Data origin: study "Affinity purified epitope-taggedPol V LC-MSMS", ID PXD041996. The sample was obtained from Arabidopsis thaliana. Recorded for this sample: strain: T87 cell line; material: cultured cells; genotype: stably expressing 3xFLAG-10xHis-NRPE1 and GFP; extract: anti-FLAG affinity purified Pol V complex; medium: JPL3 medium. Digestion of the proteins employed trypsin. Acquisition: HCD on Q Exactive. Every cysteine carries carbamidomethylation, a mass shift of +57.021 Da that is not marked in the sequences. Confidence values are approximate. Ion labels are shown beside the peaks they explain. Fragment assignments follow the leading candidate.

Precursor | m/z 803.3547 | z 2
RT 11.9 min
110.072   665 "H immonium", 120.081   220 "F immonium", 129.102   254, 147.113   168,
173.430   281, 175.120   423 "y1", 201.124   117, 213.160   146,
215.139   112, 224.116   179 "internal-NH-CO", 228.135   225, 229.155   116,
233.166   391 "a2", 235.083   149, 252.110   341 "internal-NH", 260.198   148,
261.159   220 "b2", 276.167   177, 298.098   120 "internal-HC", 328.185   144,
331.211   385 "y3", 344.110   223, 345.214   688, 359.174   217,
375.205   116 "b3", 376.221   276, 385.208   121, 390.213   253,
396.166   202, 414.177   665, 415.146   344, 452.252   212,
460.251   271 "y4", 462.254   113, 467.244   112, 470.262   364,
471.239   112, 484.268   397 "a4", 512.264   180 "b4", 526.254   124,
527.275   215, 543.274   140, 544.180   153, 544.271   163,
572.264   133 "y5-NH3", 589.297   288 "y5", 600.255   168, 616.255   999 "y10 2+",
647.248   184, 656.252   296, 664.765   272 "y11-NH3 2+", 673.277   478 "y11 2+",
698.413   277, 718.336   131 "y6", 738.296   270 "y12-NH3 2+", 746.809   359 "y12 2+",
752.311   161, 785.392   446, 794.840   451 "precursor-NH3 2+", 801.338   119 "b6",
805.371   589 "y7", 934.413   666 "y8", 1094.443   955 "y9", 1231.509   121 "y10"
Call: LFNHCESEEEGVR
Conf.: 0.99
PTMs: only the fixed ones
Chemical formula: C66H100N20O25S
Theoretical neutral mass: 1604.6889 Da
Explained intensity: 54%
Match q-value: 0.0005
Neutral mass: 1604.695 Da
Residues the ladder does not order: G11-V12